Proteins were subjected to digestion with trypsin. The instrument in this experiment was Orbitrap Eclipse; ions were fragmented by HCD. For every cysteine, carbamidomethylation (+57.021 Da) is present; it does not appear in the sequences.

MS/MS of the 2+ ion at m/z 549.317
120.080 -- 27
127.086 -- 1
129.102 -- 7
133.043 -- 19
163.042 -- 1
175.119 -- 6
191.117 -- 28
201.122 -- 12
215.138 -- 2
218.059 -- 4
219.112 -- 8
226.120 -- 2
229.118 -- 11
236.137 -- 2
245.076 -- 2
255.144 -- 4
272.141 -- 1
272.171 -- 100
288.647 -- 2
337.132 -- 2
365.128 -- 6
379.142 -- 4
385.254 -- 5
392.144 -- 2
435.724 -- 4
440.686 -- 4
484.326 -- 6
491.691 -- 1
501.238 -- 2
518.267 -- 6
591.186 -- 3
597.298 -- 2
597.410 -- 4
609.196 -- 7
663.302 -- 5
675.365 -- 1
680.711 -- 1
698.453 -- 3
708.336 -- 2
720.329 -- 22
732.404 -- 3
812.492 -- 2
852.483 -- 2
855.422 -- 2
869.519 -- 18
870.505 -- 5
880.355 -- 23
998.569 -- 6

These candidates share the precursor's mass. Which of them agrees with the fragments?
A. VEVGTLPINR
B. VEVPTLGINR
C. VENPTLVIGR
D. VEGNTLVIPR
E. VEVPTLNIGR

Answer D: VEGNTLVIPR. Matching the b and y ions to the spectrum gives 4 for A, 4 for B, 4 for C, 11 for D and 4 for E.

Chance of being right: 99%
Peak annotations:
175.119  y1
201.122  a2
215.138  internal TL
229.118  b2
255.144  y2-NH3
272.171  y2
385.254  y3
484.326  y4
501.238  b5
597.298  b6-NH3
597.410  y5
698.453  y6
812.492  y7
852.483  y8-NH3
869.519  y8
998.569  y9